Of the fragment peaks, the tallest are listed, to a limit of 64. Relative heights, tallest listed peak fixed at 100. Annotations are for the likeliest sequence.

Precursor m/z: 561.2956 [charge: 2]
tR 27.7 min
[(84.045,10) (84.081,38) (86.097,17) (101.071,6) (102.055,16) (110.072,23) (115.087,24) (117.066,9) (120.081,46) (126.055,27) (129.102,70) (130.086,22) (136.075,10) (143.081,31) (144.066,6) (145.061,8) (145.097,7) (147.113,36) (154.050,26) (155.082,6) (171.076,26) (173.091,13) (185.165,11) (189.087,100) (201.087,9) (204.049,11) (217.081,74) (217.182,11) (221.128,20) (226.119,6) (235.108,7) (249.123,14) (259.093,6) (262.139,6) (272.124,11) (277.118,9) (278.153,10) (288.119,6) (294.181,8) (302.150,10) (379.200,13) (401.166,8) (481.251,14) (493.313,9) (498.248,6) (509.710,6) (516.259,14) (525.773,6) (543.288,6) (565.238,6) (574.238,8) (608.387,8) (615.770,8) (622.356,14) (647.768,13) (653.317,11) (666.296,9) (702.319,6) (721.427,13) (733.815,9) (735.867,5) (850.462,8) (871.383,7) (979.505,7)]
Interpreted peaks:
| m/z | ion |
|---|---|
| 84.045 | Imm-E-H2O |
| 84.081 | Imm-K-NH3 |
| 102.055 | Imm-E |
| 115.087 | a2 |
| 120.081 | Imm-F |
| 129.102 | y1-H2O |
| 130.086 | y1-NH3 |
| 143.081 | b2 |
| 147.113 | y1 |
| 272.124 | b3 |
| 294.181 | y2 |
| 401.166 | b4 |
| 481.251 | y8-H2O^2 |
| 493.313 | y4 |
| 525.773 | y9^2 |
| 622.356 | y5 |
| 721.427 | y6 |
| 850.462 | y7 |
| 979.505 | y8 |
Possible sequences: {"AAEEVEAKFK": 0.99}
Modified residues: none
Elemental formula: C50H80N12O17
Calculated monoisotopic mass: 1120.5764 Da
Matched intensity: 38%
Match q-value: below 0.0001
Source protein: MICOS complex subunit Mic19 (Chchd3, Q9CRB9)
Residues: 166-175
Precursor neutral mass: 1120.577 Da
Order not shown by the fragments: A7-K8
Likely co-fragmented peptide: SEATFEM[Oxidation]SMHHTMK (3+), giving b2 217.081, y2 278.153, b3 288.119, y3 379.200, y4 516.259, y5 653.317

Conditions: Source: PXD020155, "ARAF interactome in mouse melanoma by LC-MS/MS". The sample was obtained from Mus musculus. Sample conditions: strain: NRAS-mutated mouse melanoma cells; material: cultured melanoma cells; medium: HAM F-12 with 10% fetal bovine serum; extract: anti-ARAF immunoprecipitation, on-bead tryptic digest. Proteins were subjected to digestion with trypsin. Fragment spectra were generated by HCD and measured on Q Exactive HF-X.